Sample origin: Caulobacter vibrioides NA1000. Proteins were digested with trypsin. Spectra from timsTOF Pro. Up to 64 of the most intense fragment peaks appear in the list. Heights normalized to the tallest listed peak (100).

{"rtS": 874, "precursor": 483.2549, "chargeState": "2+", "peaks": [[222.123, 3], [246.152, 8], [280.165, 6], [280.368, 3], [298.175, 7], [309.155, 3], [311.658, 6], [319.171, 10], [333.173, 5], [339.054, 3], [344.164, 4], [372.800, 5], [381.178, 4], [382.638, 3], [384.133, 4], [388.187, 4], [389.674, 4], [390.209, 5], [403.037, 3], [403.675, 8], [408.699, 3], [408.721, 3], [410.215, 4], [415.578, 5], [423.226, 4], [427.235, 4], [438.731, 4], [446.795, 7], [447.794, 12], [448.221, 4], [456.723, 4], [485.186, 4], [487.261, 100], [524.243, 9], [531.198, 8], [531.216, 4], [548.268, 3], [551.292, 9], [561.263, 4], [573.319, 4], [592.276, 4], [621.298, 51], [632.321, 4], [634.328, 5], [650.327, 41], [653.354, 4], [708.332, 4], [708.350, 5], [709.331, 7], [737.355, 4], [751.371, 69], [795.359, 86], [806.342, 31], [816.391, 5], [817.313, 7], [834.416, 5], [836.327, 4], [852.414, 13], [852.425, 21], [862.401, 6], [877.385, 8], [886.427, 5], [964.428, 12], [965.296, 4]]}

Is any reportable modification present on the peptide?
None.

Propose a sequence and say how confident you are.
ITTYPAGSR
Assignment confidence: almost certain, 99%
Alternative assignments: none found

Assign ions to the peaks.
319.171 -> y3 +GSR | 390.209 -> y4 +A | 487.261 -> y5 +P | 650.327 -> y6 +Y | 751.371 -> y7 +T | 852.425 -> y8 +T | 834.416 -> y8-H2O | 298.175 -> b3-H2O
Further peaks fit a co-eluting peptide: AVSSPYDAR [z=2] - 524.243 -> y4 | 621.298 -> y5 | 708.332 -> y6 | 795.359 -> y7